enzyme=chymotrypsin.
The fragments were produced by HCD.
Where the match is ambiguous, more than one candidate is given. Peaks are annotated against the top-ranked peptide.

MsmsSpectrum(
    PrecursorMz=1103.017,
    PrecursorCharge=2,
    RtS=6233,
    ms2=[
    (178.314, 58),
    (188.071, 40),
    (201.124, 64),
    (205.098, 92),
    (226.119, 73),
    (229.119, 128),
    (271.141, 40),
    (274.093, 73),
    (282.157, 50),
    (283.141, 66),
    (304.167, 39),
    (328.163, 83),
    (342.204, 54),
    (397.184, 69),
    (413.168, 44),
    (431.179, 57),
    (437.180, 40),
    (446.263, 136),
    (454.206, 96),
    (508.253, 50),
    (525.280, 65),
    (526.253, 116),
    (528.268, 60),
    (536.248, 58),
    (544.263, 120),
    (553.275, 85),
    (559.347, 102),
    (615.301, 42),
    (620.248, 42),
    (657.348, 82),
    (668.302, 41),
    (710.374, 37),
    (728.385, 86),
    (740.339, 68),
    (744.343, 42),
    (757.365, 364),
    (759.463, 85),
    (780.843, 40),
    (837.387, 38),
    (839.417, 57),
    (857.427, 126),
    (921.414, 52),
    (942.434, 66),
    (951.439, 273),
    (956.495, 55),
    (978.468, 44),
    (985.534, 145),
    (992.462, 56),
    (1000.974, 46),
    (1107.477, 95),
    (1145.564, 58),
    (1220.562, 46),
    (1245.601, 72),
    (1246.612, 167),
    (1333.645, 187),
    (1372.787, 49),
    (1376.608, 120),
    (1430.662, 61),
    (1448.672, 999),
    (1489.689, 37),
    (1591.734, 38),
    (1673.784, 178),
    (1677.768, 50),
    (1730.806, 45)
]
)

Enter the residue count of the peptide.
It contains 20 residues.

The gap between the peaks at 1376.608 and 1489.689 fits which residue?
Taking the difference yields 113.081, in agreement with leucine or isoleucine (L/I), residue mass 113.084.

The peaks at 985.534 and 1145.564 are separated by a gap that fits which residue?
A difference of 160.030 is observed; it matches cysteine (C) with carbamidomethylation, residue mass 160.031.

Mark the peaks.
205.098 = y1, 304.167 = y2, 757.365 = y7, 1376.608 = y12, 1489.689 = y13, 1677.768 = y15, 229.119 = b2, 342.204 = b3, 528.268 = b5, 615.301 = b6, 985.534 = b9, 1145.564 = b10, 1246.612 = b11, 1333.645 = b12, 1448.672 = b13, 1673.784 = b15, 1730.806 = b16, 951.439 = b18++, 1000.974 = b19++, 740.339 = y7-NH3, 1430.662 = b13-H2O, 942.434 = b18-H2O++, 992.462 = b19-NH3++, 201.124 = a2, 226.119 = PQ internal, 271.141 = NGV internal, 283.141 = PQG internal, 328.163 = GNGV internal, 397.184 = PQGN internal, 454.206 = PQGNG internal, 553.275 = PQGNGV internal

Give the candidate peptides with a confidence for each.
- DLIGESTIRC(+57.02)TSDPQGNGVW | very high

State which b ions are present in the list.
b2, b3, b5, b6, b9, b10, b11, b12, b13, b15, b16, b18 and b19.

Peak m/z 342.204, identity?
Assignment for m/z 342.204: b3, i.e. the first 3 residues (DLI), charge 1+.

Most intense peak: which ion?
m/z 1448.672 = b13; the first 13 residues (DLIGESTIRCTSD), charge 1+.

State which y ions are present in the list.
y1, y2, y7, y12, y13 and y15.